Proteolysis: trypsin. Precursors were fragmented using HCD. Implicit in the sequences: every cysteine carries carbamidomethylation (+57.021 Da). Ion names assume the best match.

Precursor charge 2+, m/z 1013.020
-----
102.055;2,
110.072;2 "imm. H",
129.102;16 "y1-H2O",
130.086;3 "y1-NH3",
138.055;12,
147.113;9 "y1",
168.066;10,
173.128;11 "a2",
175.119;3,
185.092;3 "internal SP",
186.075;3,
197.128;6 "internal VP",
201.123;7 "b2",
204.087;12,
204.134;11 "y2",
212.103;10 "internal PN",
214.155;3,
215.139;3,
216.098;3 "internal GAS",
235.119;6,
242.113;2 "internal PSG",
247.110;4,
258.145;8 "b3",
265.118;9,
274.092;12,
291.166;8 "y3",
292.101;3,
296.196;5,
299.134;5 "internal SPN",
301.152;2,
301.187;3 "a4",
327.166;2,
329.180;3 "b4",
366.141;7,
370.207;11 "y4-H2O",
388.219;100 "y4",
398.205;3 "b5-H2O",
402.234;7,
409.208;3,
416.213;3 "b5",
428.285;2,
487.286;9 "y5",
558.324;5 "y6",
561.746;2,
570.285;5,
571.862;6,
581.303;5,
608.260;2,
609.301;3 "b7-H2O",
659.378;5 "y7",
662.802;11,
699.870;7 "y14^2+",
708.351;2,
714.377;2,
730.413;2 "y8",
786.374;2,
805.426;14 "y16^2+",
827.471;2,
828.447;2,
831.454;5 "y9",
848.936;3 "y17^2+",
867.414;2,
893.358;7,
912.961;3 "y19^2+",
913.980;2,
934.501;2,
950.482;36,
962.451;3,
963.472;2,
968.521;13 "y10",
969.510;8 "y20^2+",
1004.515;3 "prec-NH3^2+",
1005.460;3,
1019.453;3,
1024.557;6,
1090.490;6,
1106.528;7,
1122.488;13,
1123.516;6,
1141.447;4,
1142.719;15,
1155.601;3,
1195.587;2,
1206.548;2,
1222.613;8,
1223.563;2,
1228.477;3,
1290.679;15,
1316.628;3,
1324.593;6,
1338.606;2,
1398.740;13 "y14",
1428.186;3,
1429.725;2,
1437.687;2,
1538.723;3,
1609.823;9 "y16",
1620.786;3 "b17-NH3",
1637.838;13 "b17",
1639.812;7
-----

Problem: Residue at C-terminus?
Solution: Lysine, i.e. K.

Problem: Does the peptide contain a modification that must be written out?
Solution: No, none to report.

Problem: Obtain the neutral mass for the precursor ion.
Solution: (m/z − 1.00728) × 2 = 2024.025 Da.

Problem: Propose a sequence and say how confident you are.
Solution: SIGASPNPFSVHTATAVPSGK
Match probability: 99%

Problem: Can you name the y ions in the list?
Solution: y1, y2, y3, y4, y5, y6, y7, y8, y9, y10, y14, y16, y17, y19 and y20.

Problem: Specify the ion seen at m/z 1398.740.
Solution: m/z: 1398.740 | Ion: y14 | Description: the last 14 residues (PFSVHTATAVPSGK), charge 1+

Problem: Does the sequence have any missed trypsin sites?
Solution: No, none.

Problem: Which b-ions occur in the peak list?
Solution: b2, b3, b4, b5 and b17.